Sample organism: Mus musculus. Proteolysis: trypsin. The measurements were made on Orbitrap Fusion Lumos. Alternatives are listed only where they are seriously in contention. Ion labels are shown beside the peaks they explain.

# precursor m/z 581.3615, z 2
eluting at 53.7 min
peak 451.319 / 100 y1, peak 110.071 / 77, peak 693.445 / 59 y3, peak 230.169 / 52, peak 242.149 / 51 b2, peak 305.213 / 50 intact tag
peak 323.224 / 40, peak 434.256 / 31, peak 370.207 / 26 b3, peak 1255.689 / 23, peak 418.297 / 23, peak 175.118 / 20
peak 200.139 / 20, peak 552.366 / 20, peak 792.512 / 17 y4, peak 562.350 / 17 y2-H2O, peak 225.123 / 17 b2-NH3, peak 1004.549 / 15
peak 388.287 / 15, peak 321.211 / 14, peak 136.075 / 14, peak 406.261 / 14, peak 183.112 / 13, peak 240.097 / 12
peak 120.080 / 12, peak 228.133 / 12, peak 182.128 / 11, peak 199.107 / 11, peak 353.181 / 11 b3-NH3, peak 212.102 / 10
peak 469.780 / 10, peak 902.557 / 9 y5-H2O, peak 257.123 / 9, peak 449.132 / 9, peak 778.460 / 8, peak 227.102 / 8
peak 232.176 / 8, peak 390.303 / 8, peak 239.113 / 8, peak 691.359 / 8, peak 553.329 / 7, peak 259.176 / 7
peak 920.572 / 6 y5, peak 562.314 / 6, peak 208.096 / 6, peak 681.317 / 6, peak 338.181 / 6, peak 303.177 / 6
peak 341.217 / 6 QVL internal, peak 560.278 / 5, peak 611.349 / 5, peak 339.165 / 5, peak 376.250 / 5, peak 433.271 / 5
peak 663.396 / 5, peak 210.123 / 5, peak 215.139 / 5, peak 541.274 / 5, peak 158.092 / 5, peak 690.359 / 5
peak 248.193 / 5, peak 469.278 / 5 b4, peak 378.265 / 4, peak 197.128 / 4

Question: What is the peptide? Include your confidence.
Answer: LQQVLEK[TMTpro], probability 90%

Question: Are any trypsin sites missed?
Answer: No.

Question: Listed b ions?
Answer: b2, b3 and b4.